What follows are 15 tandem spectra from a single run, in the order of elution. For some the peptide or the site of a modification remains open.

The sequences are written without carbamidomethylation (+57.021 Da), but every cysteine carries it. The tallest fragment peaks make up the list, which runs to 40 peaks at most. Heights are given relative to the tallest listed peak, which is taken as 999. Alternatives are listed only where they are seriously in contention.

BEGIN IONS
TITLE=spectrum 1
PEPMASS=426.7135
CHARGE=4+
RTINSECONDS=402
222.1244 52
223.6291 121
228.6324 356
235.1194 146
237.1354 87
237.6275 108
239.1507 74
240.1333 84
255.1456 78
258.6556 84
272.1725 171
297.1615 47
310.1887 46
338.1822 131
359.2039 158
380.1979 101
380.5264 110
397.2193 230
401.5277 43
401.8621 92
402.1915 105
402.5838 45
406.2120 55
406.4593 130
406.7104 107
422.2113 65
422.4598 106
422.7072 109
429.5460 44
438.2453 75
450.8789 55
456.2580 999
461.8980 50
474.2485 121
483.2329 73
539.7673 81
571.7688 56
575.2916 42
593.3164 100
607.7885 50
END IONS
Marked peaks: 228.6324 y4(2+); 235.1194 int(PH); 237.1354 b4-H2O(2+); 237.6275 b4-NH3(2+); 239.1507 b2-H2O; 240.1333 b2-NH3; 255.1456 y2-NH3; 272.1725 y2; 297.1615 y5(2+); 310.1887 int(K[Lactyl]H-CO); 338.1822 int(K[Lactyl]H); 359.2039 y3; 397.2193 y6(2+); 422.2113 parent-H2O(4+); 422.4598 parent-NH3(4+); 422.7072 parent-NH3(4+) M+1; 438.2453 y4-H2O; 450.8789 y11(3+); 456.2580 y4; 474.2485 b4-NH3; 483.2329 y12(3+); 539.7673 y9-CH4SO(2+); 571.7688 y9(2+); 593.3164 y5
Plausible peptides:
1) QKPHASM[Oxidation]DK[Lactyl]HPSPR (0.90)

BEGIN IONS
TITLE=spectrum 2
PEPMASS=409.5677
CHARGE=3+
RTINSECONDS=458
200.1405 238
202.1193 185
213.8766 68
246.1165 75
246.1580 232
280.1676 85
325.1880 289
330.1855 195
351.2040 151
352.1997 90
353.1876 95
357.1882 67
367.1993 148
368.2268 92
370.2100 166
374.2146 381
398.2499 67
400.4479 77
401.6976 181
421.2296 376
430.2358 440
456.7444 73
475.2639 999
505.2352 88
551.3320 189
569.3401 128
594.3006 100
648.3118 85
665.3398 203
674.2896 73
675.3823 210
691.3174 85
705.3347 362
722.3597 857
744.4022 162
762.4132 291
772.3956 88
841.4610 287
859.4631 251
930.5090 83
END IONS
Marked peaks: 200.1405 b2; 246.1580 y2; 280.1676 b3-NH3; 351.2040 b4-NH3; 357.1882 y3-NH3; 368.2268 b4; 374.2146 y3; 421.2296 y7-H2O(2+); 430.2358 y7(2+); 456.7444 y8-H2O(2+); 475.2639 y4; 675.3823 y5; 744.4022 y6-H2O; 762.4132 y6; 841.4610 y7-H2O; 859.4631 y7; 930.5090 y8
Plausible peptides:
1) AKPAPSK[Lactyl]TQAR (0.90)

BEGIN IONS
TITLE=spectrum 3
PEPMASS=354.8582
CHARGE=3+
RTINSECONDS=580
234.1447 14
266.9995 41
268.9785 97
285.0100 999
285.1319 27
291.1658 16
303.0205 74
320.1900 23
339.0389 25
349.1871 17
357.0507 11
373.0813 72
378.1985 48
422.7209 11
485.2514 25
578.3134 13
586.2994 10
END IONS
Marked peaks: 234.1447 y2; 291.1658 y3; 378.1985 y4; 422.7209 y8-H2O(2+); 485.2514 b3; 578.3134 y6; 586.2994 b4
Plausible peptides:
1) K[Lactyl]FHTVSGSK (0.40)
2) other (0.60)

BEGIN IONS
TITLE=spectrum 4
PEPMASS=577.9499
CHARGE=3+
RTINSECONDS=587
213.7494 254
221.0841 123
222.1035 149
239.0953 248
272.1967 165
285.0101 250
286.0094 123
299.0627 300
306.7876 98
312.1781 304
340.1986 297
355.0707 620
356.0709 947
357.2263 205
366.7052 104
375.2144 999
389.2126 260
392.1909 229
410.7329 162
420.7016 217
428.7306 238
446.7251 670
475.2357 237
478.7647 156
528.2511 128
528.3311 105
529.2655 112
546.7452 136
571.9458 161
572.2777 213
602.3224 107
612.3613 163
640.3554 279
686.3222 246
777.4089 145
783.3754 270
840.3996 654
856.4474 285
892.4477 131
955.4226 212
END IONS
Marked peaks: 312.1781 y2; 340.1986 b2-NH3; 357.2263 b2; 389.2126 b5(2+); 392.1909 y7(2+); 420.7016 y8(2+); 446.7251 b6(2+); 475.2357 b7(2+); 528.2511 y4; 546.7452 y10(2+); 571.9458 parent-H2O(3+); 572.2777 parent-NH3(3+); 612.3613 a4; 640.3554 b4; 686.3222 y6; 777.4089 b5; 783.3754 y7; 840.3996 y8; 892.4477 b6; 955.4226 y9
Plausible peptides:
1) K[Lactyl]RPWHDGPGTSEHR (0.90)

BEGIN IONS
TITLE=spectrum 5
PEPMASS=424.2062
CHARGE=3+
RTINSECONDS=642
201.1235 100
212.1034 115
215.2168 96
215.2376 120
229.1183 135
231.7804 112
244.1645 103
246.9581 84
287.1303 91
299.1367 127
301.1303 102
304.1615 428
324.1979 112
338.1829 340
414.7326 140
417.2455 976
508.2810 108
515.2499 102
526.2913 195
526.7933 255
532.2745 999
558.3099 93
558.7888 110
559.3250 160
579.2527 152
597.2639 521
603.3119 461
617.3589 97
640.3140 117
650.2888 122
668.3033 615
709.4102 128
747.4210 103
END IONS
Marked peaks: 201.1235 int(DL-CO); 229.1183 int(DL); 299.1367 b5(2+); 304.1615 y2; 338.1829 b2; 417.2455 y3; 515.2499 y4-NH3; 532.2745 y4; 579.2527 b5-H2O; 597.2639 b5; 603.3119 y5; 650.2888 b6-H2O; 668.3033 b6
Plausible peptides:
1) K[Lactyl]HDSGAADLER (0.90)

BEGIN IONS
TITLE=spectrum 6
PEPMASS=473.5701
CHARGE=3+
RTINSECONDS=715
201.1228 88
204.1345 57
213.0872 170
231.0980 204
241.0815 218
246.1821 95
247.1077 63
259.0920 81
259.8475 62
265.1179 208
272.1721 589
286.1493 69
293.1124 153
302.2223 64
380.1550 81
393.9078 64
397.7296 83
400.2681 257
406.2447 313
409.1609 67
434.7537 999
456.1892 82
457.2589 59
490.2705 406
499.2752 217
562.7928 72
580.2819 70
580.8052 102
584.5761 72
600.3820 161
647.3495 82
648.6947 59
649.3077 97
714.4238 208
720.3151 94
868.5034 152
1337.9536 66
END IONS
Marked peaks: 231.0980 a2; 241.0815 b2-H2O; 259.0920 b2; 265.1179 int(EY-CO); 272.1721 y2; 293.1124 int(EY); 397.7296 y6-NH3(2+); 400.2681 y3; 406.2447 y6(2+); 434.7537 y7(2+); 490.2705 y8-H2O(2+); 499.2752 y8(2+); 580.8052 y9(2+); 600.3820 y4; 714.4238 y5; 868.5034 y7
Plausible peptides:
1) EEYEGPNK[Lactyl]KPR (0.85)
2) other (0.15)

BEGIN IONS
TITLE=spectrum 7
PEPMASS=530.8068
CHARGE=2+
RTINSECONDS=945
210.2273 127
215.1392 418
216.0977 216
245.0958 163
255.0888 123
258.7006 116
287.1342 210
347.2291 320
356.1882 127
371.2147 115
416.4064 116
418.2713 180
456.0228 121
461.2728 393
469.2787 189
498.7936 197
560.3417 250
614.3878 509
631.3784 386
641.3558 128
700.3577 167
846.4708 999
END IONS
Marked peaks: 215.1392 b2; 216.0977 int(SQ); 287.1342 int(SQA); 347.2291 y2; 461.2728 y3; 560.3417 y4; 631.3784 y5; 846.4708 y7
Plausible peptides:
1) TISQAVNK[Lactyl]K (0.70)
2) other (0.30)

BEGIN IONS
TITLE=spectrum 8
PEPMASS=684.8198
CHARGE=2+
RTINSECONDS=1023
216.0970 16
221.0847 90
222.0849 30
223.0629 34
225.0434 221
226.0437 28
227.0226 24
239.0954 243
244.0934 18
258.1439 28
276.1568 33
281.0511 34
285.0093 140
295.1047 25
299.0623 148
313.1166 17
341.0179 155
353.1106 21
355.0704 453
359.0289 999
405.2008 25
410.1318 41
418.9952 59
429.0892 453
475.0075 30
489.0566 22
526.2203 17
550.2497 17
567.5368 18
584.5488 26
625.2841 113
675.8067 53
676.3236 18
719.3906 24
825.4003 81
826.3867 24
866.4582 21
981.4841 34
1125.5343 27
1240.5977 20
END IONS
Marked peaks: 216.0970 a2; 244.0934 b2; 258.1439 y2-H2O; 276.1568 y2; 405.2008 y3; 526.2203 b6-H2O; 550.2497 y4-H2O; 625.2841 y5; 675.8067 parent-H2O(2+); 825.4003 y6; 981.4841 y8; 1125.5343 y10
Plausible peptides:
1) QDGSGVK[Lactyl]GYEEK (0.40)
2) other (0.60)

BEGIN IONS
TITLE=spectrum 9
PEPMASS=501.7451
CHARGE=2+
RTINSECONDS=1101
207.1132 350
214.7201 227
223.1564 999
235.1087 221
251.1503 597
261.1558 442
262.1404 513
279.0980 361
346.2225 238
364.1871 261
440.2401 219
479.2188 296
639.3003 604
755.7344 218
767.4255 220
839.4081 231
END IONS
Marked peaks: 262.1404 y2; 364.1871 b2; 479.2188 b3; 639.3003 y5; 839.4081 y6
Plausible peptides:
1) YK[Lactyl]DYVDK (0.75)
2) other (0.25)

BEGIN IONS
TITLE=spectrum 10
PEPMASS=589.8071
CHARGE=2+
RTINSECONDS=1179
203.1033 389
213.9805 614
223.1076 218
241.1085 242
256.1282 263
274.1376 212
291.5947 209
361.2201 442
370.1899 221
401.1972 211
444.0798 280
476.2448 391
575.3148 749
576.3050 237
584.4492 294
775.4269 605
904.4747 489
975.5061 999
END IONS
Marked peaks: 203.1033 b2; 256.1282 b3-H2O; 274.1376 b3; 361.2201 y3; 476.2448 y4; 575.3148 y5; 775.4269 y6; 904.4747 y7; 975.5061 y8
Plausible peptides:
1) TTAEK[Lactyl]VDSVR with an M+1 precursor (0.90)

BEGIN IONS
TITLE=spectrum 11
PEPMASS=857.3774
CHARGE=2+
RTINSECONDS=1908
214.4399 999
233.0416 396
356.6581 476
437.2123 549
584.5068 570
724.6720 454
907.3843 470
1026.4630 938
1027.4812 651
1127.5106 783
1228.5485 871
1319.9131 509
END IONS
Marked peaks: 437.2123 y3; 1026.4630 y7; 1127.5106 y8; 1228.5485 y9
Plausible peptides:
1) SDGPETTTQCK[Lactyl]FDR (0.40)
2) other (0.60)

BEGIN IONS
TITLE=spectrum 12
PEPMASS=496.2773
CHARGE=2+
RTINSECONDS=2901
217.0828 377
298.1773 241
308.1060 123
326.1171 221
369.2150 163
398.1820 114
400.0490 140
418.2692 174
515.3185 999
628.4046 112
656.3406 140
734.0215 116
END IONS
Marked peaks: 217.0828 b2; 298.1773 int(PK[Lactyl]); 369.2150 int(PK[Lactyl]A); 418.2692 y3; 515.3185 y4; 628.4046 y5
Plausible peptides:
1) TDFLPK[Lactyl]AK (0.85)
2) other (0.15)

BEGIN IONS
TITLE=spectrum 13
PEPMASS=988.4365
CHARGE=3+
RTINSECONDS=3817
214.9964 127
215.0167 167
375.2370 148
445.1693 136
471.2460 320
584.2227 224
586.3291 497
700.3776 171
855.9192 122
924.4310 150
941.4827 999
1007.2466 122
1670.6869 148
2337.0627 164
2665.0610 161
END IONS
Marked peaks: 375.2370 y2; 471.2460 y8(2+); 586.3291 y4; 700.3776 y5; 941.4827 y8
Plausible peptides:
1) NDQDTWDYTNPNLSGQGDPGSNPNK[Lactyl]R with an M+1 precursor (0.35)
2) other (0.65)

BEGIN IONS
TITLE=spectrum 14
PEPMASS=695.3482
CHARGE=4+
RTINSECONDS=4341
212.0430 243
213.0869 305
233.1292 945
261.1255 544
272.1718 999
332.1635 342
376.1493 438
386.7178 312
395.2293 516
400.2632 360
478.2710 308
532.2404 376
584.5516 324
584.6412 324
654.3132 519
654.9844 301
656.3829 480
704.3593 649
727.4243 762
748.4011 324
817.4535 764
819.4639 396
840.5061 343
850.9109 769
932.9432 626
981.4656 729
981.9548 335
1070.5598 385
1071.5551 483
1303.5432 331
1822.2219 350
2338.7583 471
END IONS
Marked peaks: 213.0869 int(PD); 233.1292 int(PY-CO); 261.1255 int(PY); 272.1718 y2; 332.1635 int(PYA); 376.1493 int(PDY); 400.2632 y3; 478.2710 y8(2+); 654.3132 y17(3+); 656.3829 y5; 704.3593 b5; 727.4243 y6; 817.4535 b6; 840.5061 y7; 850.9109 y15(2+); 1070.5598 y9; 1071.5551 y9 M+1
Plausible peptides:
1) KK[Lactyl]PDYLPYAEDESVDDLAQQKPR with an M+1 precursor (0.25)
2) K[Lactyl]KPDYLPYAEDESVDDLAQQKPR with an M+1 precursor (0.15)
3) other (0.60)
These differ only in where the modification sits.

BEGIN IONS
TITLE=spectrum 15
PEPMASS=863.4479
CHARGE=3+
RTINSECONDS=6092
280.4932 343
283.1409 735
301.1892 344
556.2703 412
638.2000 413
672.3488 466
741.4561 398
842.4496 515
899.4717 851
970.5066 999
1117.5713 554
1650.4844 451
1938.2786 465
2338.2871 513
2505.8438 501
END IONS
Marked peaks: 283.1409 b3; 301.1892 y3; 556.2703 b6; 672.3488 y6; 842.4496 y8; 899.4717 y9; 970.5066 y10; 1117.5713 y11
Plausible peptides:
1) GPQVSSALNLDTSK[Lactyl]FAGGLHFSGPK with an M+1 precursor (0.40)
2) other (0.60)

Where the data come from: The sample derives from Homo sapiens. Sample conditions: strain: HepG2; material: cells; health: hepatoblastoma; genotype: wild type; extract: lysine lactylation peptide enrichment (pan anti-Kla). Digested with trypsin. Acquisition details: instrument Q Exactive HF, fragmentation HCD.